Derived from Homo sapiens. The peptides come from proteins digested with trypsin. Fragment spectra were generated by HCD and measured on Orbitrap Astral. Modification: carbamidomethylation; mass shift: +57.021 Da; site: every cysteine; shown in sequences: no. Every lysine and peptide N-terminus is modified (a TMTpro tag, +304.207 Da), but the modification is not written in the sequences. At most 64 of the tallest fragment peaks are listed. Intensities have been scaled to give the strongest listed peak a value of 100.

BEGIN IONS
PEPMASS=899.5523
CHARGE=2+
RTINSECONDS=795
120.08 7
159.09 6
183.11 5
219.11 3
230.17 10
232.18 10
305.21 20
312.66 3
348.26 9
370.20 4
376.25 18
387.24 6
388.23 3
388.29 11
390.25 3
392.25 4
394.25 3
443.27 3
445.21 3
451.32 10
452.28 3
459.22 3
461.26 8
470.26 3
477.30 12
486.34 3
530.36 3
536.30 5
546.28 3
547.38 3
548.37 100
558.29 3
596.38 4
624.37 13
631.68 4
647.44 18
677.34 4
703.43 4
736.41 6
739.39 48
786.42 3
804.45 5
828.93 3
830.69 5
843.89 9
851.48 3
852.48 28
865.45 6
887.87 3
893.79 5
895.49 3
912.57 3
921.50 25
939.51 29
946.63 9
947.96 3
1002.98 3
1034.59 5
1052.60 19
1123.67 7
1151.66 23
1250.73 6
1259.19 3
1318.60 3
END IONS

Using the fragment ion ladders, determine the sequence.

Neutral mass 1797.090 Da (precursor m/z 899.5523, 2+).

y ions in order from the C-terminus, measured from water plus a proton (19.018):
y1 451.32: +432.30 = K(+304.21)
y2 548.37: +97.05 = P
y3 647.44: +99.07 = V
y? 946.63: +299.19 = an unassigned stretch
From: last y ion; to: whole peptide (MH+); difference: 851.47 = an unassigned stretch

b ions in order from the N-terminus, measured from a proton (1.007):
b1 376.25: +375.24 = A with the terminal +304.21
b2 477.30: +101.05 = T
b3 624.37: +147.07 = F
b4 739.39: +115.02 = D
b5 852.48: +113.09 = L/I
b6 939.51: +87.03 = S
b7 1052.60: +113.09 = L/I
b8 1151.66: +99.06 = V
b9 1250.73: +99.07 = V
Step from the final b ion to the whole peptide (MH+ - H2O): 529.36 = tentatively K(+304.21) + P, order unknown

The peptide that matches is ATFDISLVVPK, with a calculated mass of 1797.090 Da. The ladders do not distinguish L from I.

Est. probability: 0.99
Interpreted peaks: 451.32 [y1] | 548.37 [y2] | 647.44 [y3] | 946.63 [y6] | 530.36 [y7^2] | 376.25 [b1] | 477.30 [b2] | 624.37 [b3] | 739.39 [b4] | 852.48 [b5] | 939.51 [b6] | 1052.60 [b7] | 1151.66 [b8] | 1250.73 [b9] | 921.50 [b6-H2O] | 1034.59 [b7-H2O] | 348.26 [a1] | 596.38 [a3] | 1123.67 [a8] | 120.08 [imm. F] | 305.21 [cleaved tag]